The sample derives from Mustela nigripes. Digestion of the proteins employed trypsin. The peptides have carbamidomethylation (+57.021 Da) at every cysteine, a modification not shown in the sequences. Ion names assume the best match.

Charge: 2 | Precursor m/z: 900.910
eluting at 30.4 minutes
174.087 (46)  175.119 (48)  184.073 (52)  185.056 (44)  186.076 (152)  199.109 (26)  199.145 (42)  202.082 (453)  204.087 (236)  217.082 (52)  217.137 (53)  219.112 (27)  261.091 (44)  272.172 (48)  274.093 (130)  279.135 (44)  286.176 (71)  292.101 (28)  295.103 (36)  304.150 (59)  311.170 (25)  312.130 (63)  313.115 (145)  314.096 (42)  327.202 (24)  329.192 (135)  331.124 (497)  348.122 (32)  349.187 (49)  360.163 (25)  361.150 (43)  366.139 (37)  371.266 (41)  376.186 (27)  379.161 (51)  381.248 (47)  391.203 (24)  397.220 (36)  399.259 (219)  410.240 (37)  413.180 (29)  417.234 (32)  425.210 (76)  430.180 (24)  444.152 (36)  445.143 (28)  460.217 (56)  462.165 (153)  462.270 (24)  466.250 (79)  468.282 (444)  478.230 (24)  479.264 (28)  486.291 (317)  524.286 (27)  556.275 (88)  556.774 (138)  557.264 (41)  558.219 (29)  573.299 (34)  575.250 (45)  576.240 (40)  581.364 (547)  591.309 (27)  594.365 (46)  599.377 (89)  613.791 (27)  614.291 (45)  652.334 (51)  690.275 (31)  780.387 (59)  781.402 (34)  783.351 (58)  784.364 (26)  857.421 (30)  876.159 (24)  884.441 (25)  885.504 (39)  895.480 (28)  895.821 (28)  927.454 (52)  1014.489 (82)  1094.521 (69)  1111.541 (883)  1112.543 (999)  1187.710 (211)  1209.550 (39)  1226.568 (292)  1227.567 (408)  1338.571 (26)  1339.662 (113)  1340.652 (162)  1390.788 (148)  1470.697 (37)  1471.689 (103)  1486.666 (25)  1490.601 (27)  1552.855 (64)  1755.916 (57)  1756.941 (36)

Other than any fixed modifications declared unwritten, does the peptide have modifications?
Nope.

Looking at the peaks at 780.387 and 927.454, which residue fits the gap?
Gap of 147.067 observed, consistent with residue mass 147.068 for phenylalanine (F).

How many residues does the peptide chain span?
15 residues in total.

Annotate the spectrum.
y1 +R at 175.119, y2 +P at 272.172, y3 +G at 329.192, y4 +H at 466.250, y5 +W at 652.334, y6 +Q at 780.387, y7 +F at 927.454, y8 +S at 1014.489, y9 +P at 1111.541, y9^2+ at 556.275, y10 +D at 1226.568, y10^2+ at 613.791, y11 +I at 1339.662, y12 +M at 1470.697, b2 +NS at 202.082, b3 +E at 331.124, b4 +M at 462.165, b5 +I at 575.250, b6 +D at 690.275, y9-NH3 at 1094.521, y10-NH3 at 1209.550, b2-H2O at 184.073, b2-NH3 at 185.056, b3-H2O at 313.115, b3-NH3 at 314.096, b4-H2O at 444.152, b4-NH3 at 445.143, b5-NH3 at 558.219, a2 at 174.087, internal-SEM at 348.122, internal-PSFQ at 460.217, internal-PSFQWH at 783.351, y9 isotope at 1112.543, y10 isotope at 1227.567

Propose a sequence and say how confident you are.
NSEMIDPSFQWHGPR
Conf.: very high

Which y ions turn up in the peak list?
y1, y2, y3, y4, y5, y6, y7, y8, y9, y10, y11 and y12.

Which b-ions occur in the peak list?
b2, b3, b4, b5 and b6.

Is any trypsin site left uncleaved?
None.

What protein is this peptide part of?
Zona pellucida binding protein (M3Z389, Mustela putorius), residues 445 to 459; number of other genes with the same peptide: 1.